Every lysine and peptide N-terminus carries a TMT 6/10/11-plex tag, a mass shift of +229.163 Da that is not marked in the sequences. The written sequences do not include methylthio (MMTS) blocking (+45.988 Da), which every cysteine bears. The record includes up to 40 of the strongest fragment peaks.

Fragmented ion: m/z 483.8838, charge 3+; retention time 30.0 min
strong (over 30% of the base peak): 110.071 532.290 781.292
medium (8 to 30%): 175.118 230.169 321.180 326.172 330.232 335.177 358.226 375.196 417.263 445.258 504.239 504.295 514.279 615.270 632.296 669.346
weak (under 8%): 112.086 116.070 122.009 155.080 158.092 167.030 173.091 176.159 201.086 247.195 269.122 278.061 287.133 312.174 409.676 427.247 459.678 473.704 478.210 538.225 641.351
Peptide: QSSHCQEAER - 0.99
PTMs: only the fixed ones
Chemical formula: C53[13C]4H93N18[15N]O21S2
Theoretical neutral mass: 1448.6339 Da
Precursor error: -3.0 ppm
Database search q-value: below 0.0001
Residues whose order the peaks leave open: A8-E9
Fragment annotation:
175.118  y1
375.196  y3
504.239  y4
632.296  y5
781.292  y6
459.678  y7++
358.226  b1
445.258  b2
532.290  b3
669.346  b4
335.177  b4++
409.676  b5++
473.704  b6++
538.225  b7++
158.092  y1-NH3
287.133  y2-NH3
615.270  y5-NH3
427.247  b2-H2O
514.279  b3-H2O
326.172  b4-H2O++
330.232  a1
417.263  a2
504.295  a3
641.351  a4
478.210  parent-NH3+++
173.091  int(EA-CO)
201.086  int(EA)
278.061  int(CQ)
110.071  imm. H
112.086  imm. R-NH3
230.169  whole tag

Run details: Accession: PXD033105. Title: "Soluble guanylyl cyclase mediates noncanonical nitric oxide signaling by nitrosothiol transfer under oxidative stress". The study's record names Mus musculus and Rattus norvegicus. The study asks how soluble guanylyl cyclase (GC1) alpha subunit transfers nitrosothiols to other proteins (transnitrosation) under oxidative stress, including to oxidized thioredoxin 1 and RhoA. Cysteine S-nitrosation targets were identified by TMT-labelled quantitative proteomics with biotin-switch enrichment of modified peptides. Protease: trypsin. The mass spectrometer was Q Exactive HF.